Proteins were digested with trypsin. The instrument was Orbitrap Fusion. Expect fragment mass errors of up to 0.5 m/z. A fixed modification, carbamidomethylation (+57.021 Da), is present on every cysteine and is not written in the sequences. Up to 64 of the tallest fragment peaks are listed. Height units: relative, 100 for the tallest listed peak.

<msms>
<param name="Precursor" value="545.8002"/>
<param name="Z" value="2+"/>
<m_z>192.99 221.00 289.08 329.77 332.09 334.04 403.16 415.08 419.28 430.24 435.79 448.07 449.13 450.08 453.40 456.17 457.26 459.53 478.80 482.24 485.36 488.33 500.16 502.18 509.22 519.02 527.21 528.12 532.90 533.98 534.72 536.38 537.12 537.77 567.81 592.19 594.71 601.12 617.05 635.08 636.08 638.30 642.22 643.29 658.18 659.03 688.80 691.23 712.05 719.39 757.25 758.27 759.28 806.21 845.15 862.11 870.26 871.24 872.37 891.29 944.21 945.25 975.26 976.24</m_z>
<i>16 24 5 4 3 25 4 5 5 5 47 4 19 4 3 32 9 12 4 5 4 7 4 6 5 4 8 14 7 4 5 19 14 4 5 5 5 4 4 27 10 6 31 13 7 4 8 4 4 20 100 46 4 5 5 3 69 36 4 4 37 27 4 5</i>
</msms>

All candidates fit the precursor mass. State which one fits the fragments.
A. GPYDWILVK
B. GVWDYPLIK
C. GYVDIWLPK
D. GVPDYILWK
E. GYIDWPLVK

GYIDWPLVK, choice E.

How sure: near certain, 99%
Assigned peaks:
456.17,y4
642.22,y5
757.25,y6
870.26,y7
435.79,y7++
221.00,b2
334.04,b3
449.13,b4
635.08,b5
944.21,b8
617.05,b5-H2O
192.99,a2
450.08,b4 isotope
457.26,y4 isotope
636.08,b5 isotope
643.29,y5 isotope
758.27,y6 isotope
871.24,y7 isotope
945.25,b8 isotope